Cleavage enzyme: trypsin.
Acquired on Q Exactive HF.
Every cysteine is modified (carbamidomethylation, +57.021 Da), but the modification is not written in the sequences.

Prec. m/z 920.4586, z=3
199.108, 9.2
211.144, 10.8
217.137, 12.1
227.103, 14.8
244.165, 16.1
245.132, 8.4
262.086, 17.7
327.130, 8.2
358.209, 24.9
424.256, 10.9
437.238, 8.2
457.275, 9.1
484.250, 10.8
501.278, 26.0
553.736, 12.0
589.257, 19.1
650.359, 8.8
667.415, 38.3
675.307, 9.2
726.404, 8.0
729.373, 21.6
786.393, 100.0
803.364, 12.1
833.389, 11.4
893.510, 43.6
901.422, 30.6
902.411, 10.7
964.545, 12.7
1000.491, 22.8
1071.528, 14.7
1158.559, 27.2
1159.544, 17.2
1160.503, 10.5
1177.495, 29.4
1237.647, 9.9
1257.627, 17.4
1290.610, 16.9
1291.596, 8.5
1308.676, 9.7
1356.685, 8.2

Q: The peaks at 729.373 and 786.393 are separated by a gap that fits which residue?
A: The peaks are 57.020 apart, matching glycine (G) with residue mass 57.021.

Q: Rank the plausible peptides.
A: NM(+15.99)ITGAAQMDGAILVVSAVDGPMPQTR [99%]

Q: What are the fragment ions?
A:
  786.39 y7
  901.42 y8
  1177.50 b12
  1158.56 y11
  501.28 y4
  1000.49 y9
  729.37 y6
  262.09 b2
  1257.63 y12
  1071.53 y10
  803.36 b8
  484.25 y4-NH3
  675.31 b7
  1356.69 y13

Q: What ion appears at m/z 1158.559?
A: You are looking at y11 at m/z 1158.559, which corresponds to the last 11 residues (SAVDGPMPQTR), charge 1+.

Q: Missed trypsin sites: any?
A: Missed sites: 0.

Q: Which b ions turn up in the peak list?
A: b2, b7, b8 and b12.